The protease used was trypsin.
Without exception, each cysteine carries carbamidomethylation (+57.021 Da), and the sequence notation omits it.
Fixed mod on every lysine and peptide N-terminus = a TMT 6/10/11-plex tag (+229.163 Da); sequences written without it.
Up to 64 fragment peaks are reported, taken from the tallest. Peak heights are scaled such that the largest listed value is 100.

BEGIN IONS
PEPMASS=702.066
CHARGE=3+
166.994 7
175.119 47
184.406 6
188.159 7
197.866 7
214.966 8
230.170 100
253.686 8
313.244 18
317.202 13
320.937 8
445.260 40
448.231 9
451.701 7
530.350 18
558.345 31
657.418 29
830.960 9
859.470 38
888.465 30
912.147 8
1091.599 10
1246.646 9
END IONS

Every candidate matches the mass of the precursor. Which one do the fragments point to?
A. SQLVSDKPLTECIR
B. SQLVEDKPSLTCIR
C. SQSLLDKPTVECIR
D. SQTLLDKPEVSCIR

A
For the b and y ions, the match counts are 8 for A, 6 for B, 4 for C and 4 for D.

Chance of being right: 0.99
Fragment annotation: 175.119 = y1 | 448.231 = y3 | 888.465 = y7 | 317.202 = b1 | 445.260 = b2 | 558.345 = b3 | 657.418 = b4 | 859.470 = b6 | 530.350 = a3 | 230.170 = cleaved tag